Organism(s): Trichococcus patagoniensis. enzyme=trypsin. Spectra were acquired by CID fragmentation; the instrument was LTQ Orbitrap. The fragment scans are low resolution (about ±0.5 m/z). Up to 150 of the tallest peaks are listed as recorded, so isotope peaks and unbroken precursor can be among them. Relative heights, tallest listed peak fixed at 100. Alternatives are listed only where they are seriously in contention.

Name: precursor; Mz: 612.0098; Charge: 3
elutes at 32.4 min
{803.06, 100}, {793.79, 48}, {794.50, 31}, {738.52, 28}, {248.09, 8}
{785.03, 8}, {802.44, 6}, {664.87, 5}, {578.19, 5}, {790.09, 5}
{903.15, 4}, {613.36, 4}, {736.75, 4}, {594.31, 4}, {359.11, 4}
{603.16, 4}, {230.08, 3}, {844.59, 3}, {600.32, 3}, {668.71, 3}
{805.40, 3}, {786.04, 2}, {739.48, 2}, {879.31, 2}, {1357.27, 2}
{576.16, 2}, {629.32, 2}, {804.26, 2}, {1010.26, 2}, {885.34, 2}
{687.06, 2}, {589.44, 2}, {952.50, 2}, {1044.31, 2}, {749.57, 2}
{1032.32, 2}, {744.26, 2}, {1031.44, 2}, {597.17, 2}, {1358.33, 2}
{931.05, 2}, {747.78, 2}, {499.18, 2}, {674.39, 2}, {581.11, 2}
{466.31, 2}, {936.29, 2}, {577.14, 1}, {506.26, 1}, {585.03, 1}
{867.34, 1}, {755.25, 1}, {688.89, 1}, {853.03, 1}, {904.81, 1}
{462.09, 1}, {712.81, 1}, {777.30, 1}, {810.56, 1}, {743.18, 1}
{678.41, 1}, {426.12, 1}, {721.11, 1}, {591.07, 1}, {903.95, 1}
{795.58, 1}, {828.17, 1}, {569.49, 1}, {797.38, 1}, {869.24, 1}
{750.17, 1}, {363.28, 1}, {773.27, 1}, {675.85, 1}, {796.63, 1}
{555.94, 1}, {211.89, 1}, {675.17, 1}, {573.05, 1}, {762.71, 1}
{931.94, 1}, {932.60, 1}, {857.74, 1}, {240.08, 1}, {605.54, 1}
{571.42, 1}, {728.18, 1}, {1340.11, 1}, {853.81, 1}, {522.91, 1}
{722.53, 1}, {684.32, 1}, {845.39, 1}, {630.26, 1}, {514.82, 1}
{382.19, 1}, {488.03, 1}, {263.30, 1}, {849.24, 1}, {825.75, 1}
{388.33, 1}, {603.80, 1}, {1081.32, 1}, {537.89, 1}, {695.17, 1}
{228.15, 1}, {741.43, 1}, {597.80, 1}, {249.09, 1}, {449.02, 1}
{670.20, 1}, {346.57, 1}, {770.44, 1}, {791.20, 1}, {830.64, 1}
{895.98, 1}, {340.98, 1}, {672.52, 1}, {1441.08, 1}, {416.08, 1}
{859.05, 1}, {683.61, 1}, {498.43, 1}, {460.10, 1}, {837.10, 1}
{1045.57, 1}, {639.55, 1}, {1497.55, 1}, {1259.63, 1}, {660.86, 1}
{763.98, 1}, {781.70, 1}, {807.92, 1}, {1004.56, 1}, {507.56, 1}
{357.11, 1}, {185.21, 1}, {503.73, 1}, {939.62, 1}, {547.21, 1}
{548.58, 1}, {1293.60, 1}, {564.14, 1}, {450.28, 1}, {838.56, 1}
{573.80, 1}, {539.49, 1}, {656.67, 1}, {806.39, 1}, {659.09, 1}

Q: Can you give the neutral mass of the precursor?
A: Using (m/z − 1.00728) × 3, the mass is 1833.008 Da.

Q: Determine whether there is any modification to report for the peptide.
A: No modification to report.

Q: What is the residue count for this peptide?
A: 16 residues.

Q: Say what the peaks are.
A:
803.06,y14++ or y7
793.79,b14++
738.52,y13++
248.09,y2
664.87,y12++
578.19,y15+++
790.09,b7
903.15,b8
736.75,b13++
359.11,b3
844.59,b15++
576.16,y5
629.32,y11++
903.95,b8 M+1
791.20,b7 M+1

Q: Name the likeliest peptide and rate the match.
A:
- TKEFANVLKNLNVDTK - 0.99

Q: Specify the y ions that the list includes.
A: y2, y5, y11, y12, y13 and y15.

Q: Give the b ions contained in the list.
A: b3, b7, b8, b13, b14 and b15.